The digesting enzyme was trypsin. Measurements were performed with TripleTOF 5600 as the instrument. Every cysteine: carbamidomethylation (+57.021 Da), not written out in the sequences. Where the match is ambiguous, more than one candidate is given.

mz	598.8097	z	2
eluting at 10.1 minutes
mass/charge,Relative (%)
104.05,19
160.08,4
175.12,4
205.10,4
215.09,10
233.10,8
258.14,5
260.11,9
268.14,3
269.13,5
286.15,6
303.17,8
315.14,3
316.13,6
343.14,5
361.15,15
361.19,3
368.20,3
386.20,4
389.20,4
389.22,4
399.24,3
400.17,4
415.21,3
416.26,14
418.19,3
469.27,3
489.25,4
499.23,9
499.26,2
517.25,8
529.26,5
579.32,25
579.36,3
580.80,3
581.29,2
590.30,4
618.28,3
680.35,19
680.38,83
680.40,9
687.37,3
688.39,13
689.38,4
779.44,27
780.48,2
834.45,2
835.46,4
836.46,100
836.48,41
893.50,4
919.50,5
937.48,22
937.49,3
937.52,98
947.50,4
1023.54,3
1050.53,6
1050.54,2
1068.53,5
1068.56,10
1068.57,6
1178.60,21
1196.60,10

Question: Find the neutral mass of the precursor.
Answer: (m/z − 1.00728) × 2 = 1195.605 Da.

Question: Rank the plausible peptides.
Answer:
  GAMTGVTYIQR - confident, 99%

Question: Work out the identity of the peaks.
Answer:
* 175.12 = y1 +R
* 303.17 = y2 +Q
* 416.26 = y3 +I
* 579.32 = y4 +Y
* 680.38 = y5 +T
* 779.44 = y6 +V
* 836.46 = y7 +G
* 937.52 = y8 +T
* 469.27 = y8²⁺
* 1068.56 = y9 +M
* 260.11 = b3 +GAM
* 361.15 = b4 +T
* 517.25 = b6 +GV
* 618.28 = b7 +T
* 286.15 = y2-NH3
* 399.24 = y3-NH3
* 919.50 = y8-H2O
* 1050.54 = y9-H2O
* 499.23 = b6-H2O
* 489.25 = a6
* 590.30 = p-NH3²⁺
* 205.10 = int MT-CO
* 215.09 = int MT-H2O
* 233.10 = int MT
* 258.14 = int TGV
* 104.05 = Imm-M

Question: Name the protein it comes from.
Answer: DUF3455 domain-containing protein (SAMN05444065_105321, A0AAQ1R980), residues 131 to 141 (not unique: other genes encoding it, 6).

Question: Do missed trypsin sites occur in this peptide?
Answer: None present.